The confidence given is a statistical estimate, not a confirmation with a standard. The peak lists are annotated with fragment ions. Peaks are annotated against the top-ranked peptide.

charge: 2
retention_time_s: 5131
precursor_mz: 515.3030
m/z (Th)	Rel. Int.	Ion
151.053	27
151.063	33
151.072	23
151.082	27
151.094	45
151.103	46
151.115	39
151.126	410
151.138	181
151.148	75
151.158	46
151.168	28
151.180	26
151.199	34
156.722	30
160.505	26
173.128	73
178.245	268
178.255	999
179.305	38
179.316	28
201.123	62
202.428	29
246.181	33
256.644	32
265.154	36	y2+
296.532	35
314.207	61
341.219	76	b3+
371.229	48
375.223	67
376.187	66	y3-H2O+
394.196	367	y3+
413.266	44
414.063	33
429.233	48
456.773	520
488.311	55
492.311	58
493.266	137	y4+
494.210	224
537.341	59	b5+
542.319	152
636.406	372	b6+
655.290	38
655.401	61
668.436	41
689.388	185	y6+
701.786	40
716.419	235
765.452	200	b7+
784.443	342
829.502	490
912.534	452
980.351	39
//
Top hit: LLNPVVEFV (0.99)
Explained intensity: 21%; Bonds covered: 4 of 8; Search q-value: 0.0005; Protein: DNA-dependent protein kinase catalytic subunit (PRKDC, P78527)

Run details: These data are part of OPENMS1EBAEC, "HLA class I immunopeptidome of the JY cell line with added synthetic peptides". Biological source: Homo sapiens. Recorded for this sample: strain: JY cell line. These are peptides measured without any protease digest. Spectra were acquired by CID fragmentation.